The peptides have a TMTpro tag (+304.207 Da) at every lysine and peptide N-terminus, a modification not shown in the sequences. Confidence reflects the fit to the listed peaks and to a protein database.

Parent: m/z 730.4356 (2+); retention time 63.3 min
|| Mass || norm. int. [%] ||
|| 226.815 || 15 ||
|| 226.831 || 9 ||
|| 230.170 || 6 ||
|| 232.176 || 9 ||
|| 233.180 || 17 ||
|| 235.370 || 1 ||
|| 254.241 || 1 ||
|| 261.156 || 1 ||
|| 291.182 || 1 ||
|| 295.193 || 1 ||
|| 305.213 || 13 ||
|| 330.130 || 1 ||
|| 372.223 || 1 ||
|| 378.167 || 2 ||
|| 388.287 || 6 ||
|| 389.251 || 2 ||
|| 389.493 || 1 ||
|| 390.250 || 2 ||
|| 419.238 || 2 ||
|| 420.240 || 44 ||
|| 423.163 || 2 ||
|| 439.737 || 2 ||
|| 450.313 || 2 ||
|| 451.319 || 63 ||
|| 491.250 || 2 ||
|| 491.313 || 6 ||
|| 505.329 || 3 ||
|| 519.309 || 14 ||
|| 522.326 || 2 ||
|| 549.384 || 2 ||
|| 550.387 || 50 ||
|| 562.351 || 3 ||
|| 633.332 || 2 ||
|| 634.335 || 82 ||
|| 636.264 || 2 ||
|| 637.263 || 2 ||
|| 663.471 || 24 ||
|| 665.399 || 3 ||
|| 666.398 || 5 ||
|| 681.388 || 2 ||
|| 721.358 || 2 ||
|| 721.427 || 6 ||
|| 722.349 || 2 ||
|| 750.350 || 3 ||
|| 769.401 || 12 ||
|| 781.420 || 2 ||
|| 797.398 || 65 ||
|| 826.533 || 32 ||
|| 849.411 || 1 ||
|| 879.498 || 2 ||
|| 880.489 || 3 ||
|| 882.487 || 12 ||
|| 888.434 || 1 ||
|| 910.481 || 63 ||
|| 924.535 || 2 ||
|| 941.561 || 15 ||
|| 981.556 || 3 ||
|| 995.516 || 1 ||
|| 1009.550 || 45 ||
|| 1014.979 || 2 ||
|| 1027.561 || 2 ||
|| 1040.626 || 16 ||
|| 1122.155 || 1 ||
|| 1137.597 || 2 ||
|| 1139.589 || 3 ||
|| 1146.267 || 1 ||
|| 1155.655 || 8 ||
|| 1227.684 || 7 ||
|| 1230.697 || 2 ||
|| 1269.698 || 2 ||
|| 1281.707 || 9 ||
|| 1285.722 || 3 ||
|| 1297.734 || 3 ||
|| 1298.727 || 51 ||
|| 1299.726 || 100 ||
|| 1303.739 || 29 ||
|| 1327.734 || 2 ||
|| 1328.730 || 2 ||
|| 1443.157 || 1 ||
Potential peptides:
#1 DVDYIVK (prob. 99%)
Mods: only the fixed ones; Formula: C55[13C]14H112N10[15N]4O19; Error: -0.9 ppm; Intensity explained: 61%; Measured neutral mass: 1458.857 Da
Fragment assignments:
305.21: intact tag
378.17: VDY internal
420.24: b1+
451.32: y1+
491.25: VDYI internal
491.31: a2+
519.31: b2+
550.39: y2+
634.34: b3+
663.47: y3+
721.43: parent-H2O++
769.40: a4+
797.40: b4+
826.53: y4+
882.49: a5+
910.48: b5+
924.54: y5-NH3+
941.56: y5+
981.56: a6+
1009.55: b6+
1040.63: y6+

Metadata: Digestion: trypsin. Instrument = Orbitrap Fusion Lumos.